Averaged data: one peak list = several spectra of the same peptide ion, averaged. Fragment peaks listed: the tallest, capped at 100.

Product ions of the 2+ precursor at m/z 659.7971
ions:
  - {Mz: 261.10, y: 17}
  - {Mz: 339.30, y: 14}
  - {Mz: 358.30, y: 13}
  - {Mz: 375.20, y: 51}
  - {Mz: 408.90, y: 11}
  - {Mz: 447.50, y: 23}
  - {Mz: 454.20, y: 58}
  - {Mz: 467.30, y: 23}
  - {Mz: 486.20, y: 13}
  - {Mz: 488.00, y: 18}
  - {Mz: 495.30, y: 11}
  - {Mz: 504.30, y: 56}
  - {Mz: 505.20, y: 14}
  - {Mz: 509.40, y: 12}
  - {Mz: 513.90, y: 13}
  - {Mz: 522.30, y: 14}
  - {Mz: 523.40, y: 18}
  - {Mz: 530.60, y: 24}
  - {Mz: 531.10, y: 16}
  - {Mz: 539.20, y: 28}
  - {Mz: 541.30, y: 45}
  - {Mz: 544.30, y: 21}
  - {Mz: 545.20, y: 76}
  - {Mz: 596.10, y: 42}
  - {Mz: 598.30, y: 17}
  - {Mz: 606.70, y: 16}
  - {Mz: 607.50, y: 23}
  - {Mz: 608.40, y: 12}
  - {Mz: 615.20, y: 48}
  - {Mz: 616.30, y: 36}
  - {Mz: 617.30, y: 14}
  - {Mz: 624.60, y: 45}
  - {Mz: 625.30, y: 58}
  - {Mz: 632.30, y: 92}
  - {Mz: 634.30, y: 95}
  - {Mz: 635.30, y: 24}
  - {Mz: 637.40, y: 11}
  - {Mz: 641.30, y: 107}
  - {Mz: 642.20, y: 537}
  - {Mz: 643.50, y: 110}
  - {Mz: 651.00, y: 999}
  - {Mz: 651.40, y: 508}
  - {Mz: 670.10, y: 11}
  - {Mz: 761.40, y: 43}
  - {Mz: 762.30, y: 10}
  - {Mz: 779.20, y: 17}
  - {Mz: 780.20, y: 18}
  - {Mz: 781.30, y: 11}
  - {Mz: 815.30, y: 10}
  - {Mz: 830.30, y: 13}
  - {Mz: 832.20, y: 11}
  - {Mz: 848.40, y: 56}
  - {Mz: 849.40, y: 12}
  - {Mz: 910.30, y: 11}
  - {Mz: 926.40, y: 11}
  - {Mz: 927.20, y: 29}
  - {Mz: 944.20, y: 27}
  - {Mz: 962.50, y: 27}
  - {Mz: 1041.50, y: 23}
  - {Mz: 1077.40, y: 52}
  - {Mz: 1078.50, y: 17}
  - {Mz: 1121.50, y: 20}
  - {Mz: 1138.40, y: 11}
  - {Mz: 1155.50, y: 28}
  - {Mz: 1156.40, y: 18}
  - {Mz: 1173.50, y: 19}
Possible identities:
* QLDNSEQENNK: 99%
Modified residues: none; Molecular formula: C51H83N17O24; Calculated mass: 1317.5797 Da
Peak assignments: 375.20 is y3, 454.20 is b4-NH3, 504.30 is y4, 505.20 is y4 13C, 539.20 is y9(2+), 541.30 is b5-NH3, 615.20 is y5-NH3, 632.30 is y5, 651.00 is parent-H2O(2+), 761.40 is y6, 762.30 is y6 13C, 848.40 is y7, 849.40 is y7 13C, 962.50 is y8, 1041.50 is b9-NH3, 1077.40 is y9, 1078.50 is y9 13C, 1155.50 is b10-NH3, 1156.40 is b10-NH3 13C

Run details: Species of origin: Schizosaccharomyces pombe. Ion dissociation was performed by CID. Low-resolution MS/MS; allow 0.5 m/z on fragment masses.